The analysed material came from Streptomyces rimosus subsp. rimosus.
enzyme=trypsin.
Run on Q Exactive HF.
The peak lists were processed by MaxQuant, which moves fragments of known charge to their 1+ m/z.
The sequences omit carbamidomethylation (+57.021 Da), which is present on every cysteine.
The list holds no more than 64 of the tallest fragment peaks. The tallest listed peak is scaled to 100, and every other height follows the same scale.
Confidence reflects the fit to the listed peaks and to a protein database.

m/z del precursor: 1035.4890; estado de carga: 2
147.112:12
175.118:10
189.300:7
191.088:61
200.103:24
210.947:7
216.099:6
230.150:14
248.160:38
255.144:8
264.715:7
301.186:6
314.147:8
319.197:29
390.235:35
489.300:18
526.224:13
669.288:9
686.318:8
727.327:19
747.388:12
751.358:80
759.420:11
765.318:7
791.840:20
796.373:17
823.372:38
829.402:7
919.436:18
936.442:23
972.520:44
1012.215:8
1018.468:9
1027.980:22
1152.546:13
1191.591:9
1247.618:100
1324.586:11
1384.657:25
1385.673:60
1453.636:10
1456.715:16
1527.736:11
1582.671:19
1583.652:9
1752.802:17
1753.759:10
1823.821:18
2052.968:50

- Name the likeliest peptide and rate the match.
  AQNTEAAHGSALGDEEVAATK
Estimated probability: 0.99
Runners-up: none in contention

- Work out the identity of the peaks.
  y1 +K 147.112; y2 +T 248.160; y3 +A 319.197; y4 +A 390.235; y5 +V 489.300; y7 +EE 747.388; y9 +GD 919.436; y13 1247.618; y14 +H 1384.657; b2 +AQ 200.103; b3 +N 314.147; b7 686.318; b8 +H 823.372; y2-H2O 230.150; y3-H2O 301.186; b5-H2O 526.224; b7-NH3 669.288; internal GSA 216.099

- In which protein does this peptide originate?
  Transketolase (tkt, A0ABY3Z9W4), residues 273 to 293.

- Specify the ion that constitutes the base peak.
  The m/z 1247.618 peak is y13, meaning the last 13 residues (GSALGDEEVAATK), charge 1+.

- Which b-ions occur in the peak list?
  b2, b3, b7 and b8.

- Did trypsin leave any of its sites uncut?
  None were missed.